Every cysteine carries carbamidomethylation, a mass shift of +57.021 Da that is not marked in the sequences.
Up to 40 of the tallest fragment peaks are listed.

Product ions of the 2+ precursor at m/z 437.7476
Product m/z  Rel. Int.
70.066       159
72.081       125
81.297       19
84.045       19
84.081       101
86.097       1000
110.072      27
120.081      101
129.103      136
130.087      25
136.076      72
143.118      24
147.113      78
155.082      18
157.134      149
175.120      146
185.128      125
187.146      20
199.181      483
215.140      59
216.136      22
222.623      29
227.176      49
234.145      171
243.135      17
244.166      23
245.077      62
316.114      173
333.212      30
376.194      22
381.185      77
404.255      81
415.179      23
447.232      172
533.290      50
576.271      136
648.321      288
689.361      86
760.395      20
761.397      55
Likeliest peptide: LIDEAVSK, probability 99%
Chemical formula: C38H67N9O14 | Monoisotopic mass: 873.4807 Da | Matched intensity: 66% | Backbone bonds with an ion: 7 of 7 | Measured neutral mass: 873.481 Da | Order not shown by the fragments: none
Assignments: imm. L/I (86.097), a2 (199.181), y6 (648.321), int. DEA (316.114), y2 (234.145), y1-H2O (129.103), imm. V (72.081), imm. K-NH3 (84.081), y4 (404.255), y1 (147.113), int. DE (245.077), y7 (761.397), y5 (533.290), b2 (227.176), y3 (333.212), y1-NH3 (130.087), y2-H2O (216.136), imm. E-H2O (84.045)

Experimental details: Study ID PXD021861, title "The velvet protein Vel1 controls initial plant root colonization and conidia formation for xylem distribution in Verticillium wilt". The sample under study is from Verticillium dahliae JR2. For digestion, trypsin was used. Source instrument: Q Exactive HF. These are deconvoluted peaks, so an ion of higher charge, the precursor included, can appear at its 1+ m/z.